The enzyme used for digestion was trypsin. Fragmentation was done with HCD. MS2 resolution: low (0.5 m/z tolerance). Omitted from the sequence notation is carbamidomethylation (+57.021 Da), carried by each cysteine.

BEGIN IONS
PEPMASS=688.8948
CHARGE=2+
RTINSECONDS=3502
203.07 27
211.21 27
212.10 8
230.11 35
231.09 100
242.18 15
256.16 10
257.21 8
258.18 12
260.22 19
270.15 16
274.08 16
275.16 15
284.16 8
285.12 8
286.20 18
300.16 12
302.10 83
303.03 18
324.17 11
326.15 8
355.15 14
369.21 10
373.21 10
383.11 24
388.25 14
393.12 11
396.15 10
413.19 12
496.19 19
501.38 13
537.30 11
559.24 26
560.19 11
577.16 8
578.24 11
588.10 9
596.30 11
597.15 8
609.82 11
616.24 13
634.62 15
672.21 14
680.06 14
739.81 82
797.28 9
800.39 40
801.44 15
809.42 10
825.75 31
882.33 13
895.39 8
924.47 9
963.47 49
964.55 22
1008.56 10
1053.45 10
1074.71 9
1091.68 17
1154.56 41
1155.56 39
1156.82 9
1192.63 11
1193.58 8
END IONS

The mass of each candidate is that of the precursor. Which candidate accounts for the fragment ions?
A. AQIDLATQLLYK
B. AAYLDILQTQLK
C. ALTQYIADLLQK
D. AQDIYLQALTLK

It is C, ALTQYIADLLQK. Matched ions (b and y): 1 for A, 2 for B, 11 for C and 1 for D.

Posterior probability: 99%
Fragment ions: {"963.47": "y8", "800.39": "y7", "559.24": "b5-H2O", "964.55": "y8 M+1", "286.20": "b3", "1091.68": "y9", "801.44": "y7 M+1", "680.06": "prec-H2O++", "388.25": "y3", "616.24": "y5", "501.38": "y4", "258.18": "a3", "1192.63": "y10", "396.15": "b4-H2O", "577.16": "b5", "1193.58": "y10 M+1"}